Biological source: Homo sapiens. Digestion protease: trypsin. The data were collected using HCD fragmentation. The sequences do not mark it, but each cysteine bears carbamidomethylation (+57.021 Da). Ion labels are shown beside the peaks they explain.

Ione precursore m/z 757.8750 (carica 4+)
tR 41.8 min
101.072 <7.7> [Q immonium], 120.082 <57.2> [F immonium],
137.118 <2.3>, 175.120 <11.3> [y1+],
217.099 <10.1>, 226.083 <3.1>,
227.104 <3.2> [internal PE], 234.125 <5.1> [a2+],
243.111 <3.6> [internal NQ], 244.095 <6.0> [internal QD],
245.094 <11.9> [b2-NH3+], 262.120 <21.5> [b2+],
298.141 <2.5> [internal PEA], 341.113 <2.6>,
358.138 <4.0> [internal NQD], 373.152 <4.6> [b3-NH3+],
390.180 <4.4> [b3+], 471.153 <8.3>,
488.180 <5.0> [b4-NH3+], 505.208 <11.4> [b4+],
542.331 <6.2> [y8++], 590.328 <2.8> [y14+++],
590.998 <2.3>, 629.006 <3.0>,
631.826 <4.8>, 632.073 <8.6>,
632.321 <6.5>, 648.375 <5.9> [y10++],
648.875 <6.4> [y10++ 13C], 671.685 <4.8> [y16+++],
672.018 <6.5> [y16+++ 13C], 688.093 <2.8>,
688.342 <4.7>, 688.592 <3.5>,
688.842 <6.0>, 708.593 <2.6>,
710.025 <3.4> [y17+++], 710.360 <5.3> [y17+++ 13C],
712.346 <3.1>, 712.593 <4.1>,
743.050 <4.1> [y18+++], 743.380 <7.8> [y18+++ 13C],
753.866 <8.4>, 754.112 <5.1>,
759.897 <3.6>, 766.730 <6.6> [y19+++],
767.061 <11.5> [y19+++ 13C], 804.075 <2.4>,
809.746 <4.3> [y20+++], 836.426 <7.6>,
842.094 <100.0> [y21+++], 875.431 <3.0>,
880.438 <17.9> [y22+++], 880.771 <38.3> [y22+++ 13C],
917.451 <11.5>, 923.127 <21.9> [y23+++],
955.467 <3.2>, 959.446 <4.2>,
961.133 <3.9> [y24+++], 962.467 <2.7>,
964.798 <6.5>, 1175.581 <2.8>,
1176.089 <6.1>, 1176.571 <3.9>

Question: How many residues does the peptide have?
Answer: 25 amino acid residues.

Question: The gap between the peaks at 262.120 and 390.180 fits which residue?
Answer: The distance between the peaks is 128.060, which fits the residue mass of glutamine (Q), 128.059.

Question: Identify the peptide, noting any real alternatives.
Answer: FNQDPEAVDEDRSTEPDRLQVFHKR, 99%

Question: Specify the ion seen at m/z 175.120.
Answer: Peak m/z 175.120 -> y1+: the last residue (R), charge 1+.

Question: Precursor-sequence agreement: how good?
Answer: Calc. m/z 757.8681, error +9.0 ppm.

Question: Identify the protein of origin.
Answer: Arginyl-tRNA--protein transferase 1 (ATE1, O95260), residues 453 to 477.

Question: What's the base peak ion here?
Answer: That's y21+++ at m/z 842.094, in other words the last 21 residues (PEAVDEDRSTEPDRLQVFHKR), charge 3+.